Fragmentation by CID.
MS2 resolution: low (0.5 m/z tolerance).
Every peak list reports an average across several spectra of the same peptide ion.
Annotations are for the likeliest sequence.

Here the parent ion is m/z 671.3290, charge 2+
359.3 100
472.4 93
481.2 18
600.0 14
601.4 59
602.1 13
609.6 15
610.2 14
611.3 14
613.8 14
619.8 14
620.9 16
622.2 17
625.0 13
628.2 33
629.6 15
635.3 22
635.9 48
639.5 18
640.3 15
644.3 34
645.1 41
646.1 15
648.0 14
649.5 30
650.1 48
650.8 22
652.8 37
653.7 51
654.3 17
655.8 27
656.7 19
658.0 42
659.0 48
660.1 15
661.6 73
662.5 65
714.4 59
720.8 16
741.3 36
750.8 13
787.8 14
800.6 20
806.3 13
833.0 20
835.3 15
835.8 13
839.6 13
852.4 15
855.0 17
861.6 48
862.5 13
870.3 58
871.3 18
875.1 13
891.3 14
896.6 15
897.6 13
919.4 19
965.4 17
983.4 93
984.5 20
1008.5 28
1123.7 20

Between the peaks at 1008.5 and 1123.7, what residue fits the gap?
The observed gap, 115.2, agrees with the residue mass of aspartate (D), 115.0.

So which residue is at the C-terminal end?
Arginine, R.

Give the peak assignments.
359.3 y3; 983.4 b8; 472.4 y4; 714.4 y6; 601.4 y5; 870.3 b7; 861.6 y7; 741.3 b6; 628.2 b5; 1008.5 y8; 1123.7 y9; 984.5 b8 M+1; 481.2 b4; 871.3 b7 M+1; 965.4 b8-H2O; 852.4 b7-H2O; 610.2 b5-H2O; 862.5 y7 M+1

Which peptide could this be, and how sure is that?
1) M[Oxidation]ADFFLELPSR (prob. 99%)

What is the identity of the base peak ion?
The peak at m/z 359.3 is the ion y3, which here means the last 3 residues (PSR), charge 1+.

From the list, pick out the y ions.
y3, y4, y5, y6, y7, y8 and y9.

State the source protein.
Protein sak1 (sak1, P48383), residues 613 to 623.